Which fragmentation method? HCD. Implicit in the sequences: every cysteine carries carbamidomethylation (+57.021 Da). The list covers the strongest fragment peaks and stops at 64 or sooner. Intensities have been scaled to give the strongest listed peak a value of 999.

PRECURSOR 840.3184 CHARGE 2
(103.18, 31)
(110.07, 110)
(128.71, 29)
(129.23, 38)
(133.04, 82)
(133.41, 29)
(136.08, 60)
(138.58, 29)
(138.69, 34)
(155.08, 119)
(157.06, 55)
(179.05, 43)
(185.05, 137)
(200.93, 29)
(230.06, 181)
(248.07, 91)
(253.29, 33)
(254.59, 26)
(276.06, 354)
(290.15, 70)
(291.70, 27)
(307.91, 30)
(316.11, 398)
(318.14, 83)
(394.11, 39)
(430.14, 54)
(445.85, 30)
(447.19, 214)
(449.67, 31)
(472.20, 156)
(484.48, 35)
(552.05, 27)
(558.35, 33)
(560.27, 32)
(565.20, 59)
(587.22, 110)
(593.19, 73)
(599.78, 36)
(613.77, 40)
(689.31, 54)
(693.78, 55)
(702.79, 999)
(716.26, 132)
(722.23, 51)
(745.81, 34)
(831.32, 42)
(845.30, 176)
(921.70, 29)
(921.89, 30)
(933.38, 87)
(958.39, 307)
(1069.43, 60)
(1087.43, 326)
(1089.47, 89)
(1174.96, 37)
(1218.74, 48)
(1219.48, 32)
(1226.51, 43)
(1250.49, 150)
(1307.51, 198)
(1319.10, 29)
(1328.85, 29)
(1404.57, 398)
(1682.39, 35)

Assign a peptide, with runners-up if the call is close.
{"CDPGYELEEDGVHC": "secure"}

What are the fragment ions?
* 702.79 = y12^2
* 1404.57 = y12
* 316.11 = y2
* 276.06 = b2
* 1087.43 = y9
* 958.39 = y8
* 447.19 = internal PGYE
* 1307.51 = y11
* 845.30 = y7
* 472.20 = y4
* 1250.49 = y10
* 716.26 = y6
* 155.08 = internal PG
* 110.07 = Imm-H
* 587.22 = y5
* 248.07 = a2
* 318.14 = internal PGY
* 133.04 = a1
* 593.19 = b5
* 1069.43 = y9-H2O
* 136.08 = Imm-Y
* 565.20 = a5
* 693.78 = y12-H2O^2
* 689.31 = internal PGYELE
* 430.14 = b4
* 722.23 = b6
* 179.05 = y1
* 831.32 = prec-H2O^2
* 560.27 = internal PGYEL

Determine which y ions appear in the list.
y1, y2, y4, y5, y6, y7, y8, y9, y10, y11 and y12.

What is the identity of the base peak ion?
The peak at m/z 702.79 is the ion y12^2, which here means the last 12 residues (PGYELEEDGVHC), charge 2+.

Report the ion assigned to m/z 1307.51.
The ion observed at m/z 1307.51 is y11. It represents the last 11 residues (GYELEEDGVHC), charge 1+.